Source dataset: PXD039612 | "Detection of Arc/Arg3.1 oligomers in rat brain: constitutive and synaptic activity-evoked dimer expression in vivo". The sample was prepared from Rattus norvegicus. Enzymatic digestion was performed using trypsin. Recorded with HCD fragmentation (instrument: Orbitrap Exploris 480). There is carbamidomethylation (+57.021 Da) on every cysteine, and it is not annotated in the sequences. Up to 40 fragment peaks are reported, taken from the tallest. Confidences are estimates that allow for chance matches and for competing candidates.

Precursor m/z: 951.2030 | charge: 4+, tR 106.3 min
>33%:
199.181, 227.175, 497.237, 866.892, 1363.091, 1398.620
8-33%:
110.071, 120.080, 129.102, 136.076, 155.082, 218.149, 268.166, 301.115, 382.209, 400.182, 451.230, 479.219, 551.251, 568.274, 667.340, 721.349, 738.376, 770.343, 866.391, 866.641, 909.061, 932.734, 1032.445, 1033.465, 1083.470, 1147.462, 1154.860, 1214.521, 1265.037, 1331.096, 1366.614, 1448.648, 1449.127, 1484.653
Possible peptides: {"ILIPGINDAVAPVTDEEHELYDHIDFDM[Oxidation]EEFAK": "90%"}
PTMs: oxidation on M28
Chemical formula: C170H253N39O58S
Precursor error: +1.6 ppm
Share of listed intensity explained: 83%
Bonds covered: 10 of 32
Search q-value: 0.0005
Residues whose order the peaks leave open: P4-V10, P12-V13, D15-I24, F26-D27, M28-F31, A32-K33
What each peak is: {"110.07": "imm(H)", "120.08": "imm(F)", "129.10": "y1-H2O", "136.08": "imm(Y)", "155.08": "PG internal", "199.18": "a2", "218.15": "y2", "227.18": "b2", "268.17": "IPG internal", "301.12": "NDA internal", "382.21": "PGIN internal", "400.18": "GIND internal", "497.24": "PGIND internal", "568.27": "PGINDA internal", "770.34": "y6", "866.39": "y30^4", "866.64": "y30^4 13C", "866.89": "y30^4 13C2", "909.06": "y22^3", "932.73": "y23^3", "1032.45": "y8", "1083.47": "y17-H2O^2", "1147.46": "y9", "1154.86": "y30^3", "1214.52": "y19^2", "1265.04": "y20^2", "1331.10": "y22-CH4SO^2", "1363.09": "y22^2", "1366.61": "y23-CH4SO^2", "1398.62": "y23^2", "1448.65": "y12-CH4SO"}